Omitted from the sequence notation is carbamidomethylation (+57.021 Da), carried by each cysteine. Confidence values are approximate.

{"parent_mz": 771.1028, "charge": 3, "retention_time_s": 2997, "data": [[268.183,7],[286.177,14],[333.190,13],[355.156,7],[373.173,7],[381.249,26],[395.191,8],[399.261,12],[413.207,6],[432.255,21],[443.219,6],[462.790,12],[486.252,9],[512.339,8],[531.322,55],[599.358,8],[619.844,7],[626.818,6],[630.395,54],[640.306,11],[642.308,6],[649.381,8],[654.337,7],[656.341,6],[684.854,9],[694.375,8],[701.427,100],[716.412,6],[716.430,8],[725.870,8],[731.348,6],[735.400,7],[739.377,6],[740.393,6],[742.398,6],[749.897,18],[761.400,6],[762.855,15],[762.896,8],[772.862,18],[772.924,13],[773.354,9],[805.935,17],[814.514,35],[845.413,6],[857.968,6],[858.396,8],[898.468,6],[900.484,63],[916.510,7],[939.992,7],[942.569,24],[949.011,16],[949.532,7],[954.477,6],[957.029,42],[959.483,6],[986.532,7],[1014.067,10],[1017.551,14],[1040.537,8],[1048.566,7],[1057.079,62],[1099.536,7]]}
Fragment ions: 333.190 (y3 +SAR); 432.255 (y4 +V); 531.322 (y5 +V); 630.395 (y6 +V); 701.427 (y7 +A); 814.514 (y8 +I); 942.569 (y9 +Q); 735.400 (y14^2); 900.484 (y17^2 +SDK); 957.029 (y18^2 +I); 1057.079 (y20^2 +SI); 286.177 (b3 +VVS); 399.261 (b4 +I); 512.339 (b5 +I); 805.935 (b15^2); 462.790 (y9-H2O^2); 619.844 (y12-H2O^2); 1048.566 (y20-NH3^2); 381.249 (b4-H2O); 740.393 (b14-H2O^2)
Peptide call: VVSIISDKVNQGEQIAVVVSAR [near certain]
Calculated mass: 2310.2907 Da
Mass error: -1.8 ppm
Matched intensity: 61%
Cleavages seen: 12 of 21
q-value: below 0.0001
Neutral mass: 2310.287 Da
Residues whose order the peaks leave open: S6-K8, V9-E13, S20-R22

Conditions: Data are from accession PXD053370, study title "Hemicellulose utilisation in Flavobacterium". The sample was sourced from Flavobacterium sp. F52. The peptides result from digestion with trypsin. For these measurements the instrument was Orbitrap Fusion.